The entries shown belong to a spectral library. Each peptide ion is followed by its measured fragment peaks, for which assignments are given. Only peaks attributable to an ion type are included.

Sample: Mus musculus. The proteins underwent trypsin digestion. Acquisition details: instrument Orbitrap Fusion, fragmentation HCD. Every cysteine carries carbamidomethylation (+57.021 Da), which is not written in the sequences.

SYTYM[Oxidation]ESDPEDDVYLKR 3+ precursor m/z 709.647
• 175.119: 28 <y1>
• 223.108: 100 <a2>
• 227.104: 9 <internal-PE>
• 237.124: 28 <internal-YT-28>
• 247.111: 8 <internal-YT-18>
• 251.102: 25 <b2>
• 265.120: 10 <internal-YT>
• 277.086: 17 <internal-M[Oxidation]E>
• 303.216: 8 <y2>
• 311.109: 7 <internal-YM[Oxidation]>
• 334.141: 13 <b3-18>
• 342.131: 8 <internal-DPE>
• 352.153: 13 <b3>
• 412.154: 7 <internal-TYM[Oxidation]>
• 416.300: 14 <y3>
• 457.161: 14 <internal-DPED>
• 479.146: 12 <internal-M[Oxidation]ESD>
• 567.795: 34 <y9(2+)>
• 579.364: 31 <y4>
• 678.428: 24 <y5>
• 793.455: 24 <y6>
• 908.488: 27 <y7>
• 1019.512: 8 <y8-18>
• 1037.519: 15 <y8>
• 1134.584: 82 <y9>
• 1249.621: 9 <y10>
• 1336.656: 10 <y11>
Confidence: 0.99